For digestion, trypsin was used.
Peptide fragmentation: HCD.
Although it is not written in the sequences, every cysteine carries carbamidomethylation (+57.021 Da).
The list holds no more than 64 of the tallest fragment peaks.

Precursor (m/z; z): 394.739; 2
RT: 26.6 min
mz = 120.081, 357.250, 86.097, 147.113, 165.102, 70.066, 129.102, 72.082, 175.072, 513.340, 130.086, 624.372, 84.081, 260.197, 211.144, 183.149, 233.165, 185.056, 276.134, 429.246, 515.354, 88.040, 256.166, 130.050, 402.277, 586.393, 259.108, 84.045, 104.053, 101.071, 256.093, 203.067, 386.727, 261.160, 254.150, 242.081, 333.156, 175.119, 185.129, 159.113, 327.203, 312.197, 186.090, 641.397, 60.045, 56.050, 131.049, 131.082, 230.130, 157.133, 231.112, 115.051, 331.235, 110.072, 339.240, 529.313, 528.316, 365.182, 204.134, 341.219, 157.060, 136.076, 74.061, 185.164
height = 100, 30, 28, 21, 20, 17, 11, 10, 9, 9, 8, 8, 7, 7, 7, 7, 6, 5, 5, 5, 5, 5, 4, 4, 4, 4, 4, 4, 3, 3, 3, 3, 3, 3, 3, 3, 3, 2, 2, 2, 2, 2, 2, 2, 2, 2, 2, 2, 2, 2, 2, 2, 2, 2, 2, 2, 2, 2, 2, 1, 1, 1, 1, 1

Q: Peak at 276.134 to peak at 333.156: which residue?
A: The residue mass of glycine (G) is 57.021, which matches the gap of 57.022.

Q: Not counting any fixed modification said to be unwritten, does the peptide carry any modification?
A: No reportable modification.

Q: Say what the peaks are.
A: 147.113 y1 +K | 260.197 y2 +L | 357.250 y3 +P | 513.340 y5 +GV | 641.397 y6 +Q | 276.134 b2 +FQ | 333.156 b3 +G | 129.102 y1-H2O | 130.086 y1-NH3 | 339.240 y3-H2O | 624.372 y6-NH3 | 259.108 b2-NH3 | 183.149 internal PL-CO | 211.144 internal PL | 254.150 internal GVP | 70.066 imm P | 72.082 imm V | 84.045 imm Q-NH3 | 84.081 imm K-NH3 | 86.097 imm L/I | 101.071 imm Q | 120.081 imm F

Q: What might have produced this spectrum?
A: FQGVPLK (confidence 99%)

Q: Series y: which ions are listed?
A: y1, y2, y3, y5 and y6.

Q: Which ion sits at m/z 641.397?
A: What appears at m/z 641.397 is y6, namely the last 6 residues (QGVPLK), charge 1+.

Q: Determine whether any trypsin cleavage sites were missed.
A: None present.

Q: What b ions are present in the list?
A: b2 and b3.